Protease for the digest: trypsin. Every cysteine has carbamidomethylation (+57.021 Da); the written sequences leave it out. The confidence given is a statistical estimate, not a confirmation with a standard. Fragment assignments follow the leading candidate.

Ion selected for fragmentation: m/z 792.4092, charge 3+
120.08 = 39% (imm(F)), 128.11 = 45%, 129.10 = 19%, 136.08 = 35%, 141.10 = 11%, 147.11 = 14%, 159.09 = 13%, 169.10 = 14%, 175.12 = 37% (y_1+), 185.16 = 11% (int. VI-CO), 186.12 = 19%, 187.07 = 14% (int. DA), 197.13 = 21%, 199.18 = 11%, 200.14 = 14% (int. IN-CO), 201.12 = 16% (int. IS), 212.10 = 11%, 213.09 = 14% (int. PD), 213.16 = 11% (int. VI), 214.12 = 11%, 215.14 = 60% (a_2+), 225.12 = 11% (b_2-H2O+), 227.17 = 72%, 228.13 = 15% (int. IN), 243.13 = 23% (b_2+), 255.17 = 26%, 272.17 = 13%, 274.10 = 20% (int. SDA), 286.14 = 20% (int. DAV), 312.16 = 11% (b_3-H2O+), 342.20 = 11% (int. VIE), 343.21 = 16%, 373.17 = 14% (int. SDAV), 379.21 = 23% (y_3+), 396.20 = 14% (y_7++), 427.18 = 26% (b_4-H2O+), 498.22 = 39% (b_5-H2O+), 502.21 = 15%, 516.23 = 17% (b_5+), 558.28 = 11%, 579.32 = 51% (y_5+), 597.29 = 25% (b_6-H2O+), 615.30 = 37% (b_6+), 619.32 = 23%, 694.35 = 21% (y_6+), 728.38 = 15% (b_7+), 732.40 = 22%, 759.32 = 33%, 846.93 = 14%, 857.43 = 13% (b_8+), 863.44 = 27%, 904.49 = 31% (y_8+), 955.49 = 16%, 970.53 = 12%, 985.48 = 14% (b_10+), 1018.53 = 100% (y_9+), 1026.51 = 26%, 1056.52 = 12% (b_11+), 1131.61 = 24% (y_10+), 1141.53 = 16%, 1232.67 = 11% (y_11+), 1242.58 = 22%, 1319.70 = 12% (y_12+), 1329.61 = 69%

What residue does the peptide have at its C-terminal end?
R, that is, arginine.

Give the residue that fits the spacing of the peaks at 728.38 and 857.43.
The distance between the peaks is 129.05, which fits the residue mass of glutamate (E), 129.04.

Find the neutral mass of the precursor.
It comes to 2374.206 Da, via (m/z − 1.00728) × 3.

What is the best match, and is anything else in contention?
{"EISDAVIEAGASTINLPDTVGFR": 0.99}

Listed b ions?
b2, b5, b6, b7, b8, b10 and b11.

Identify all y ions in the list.
y1, y3, y5, y6, y7, y8, y9, y10, y11 and y12.

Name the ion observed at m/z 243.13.
The peak at m/z 243.13 is assigned to b_2+, which represents the first 2 residues (EI), charge 1+.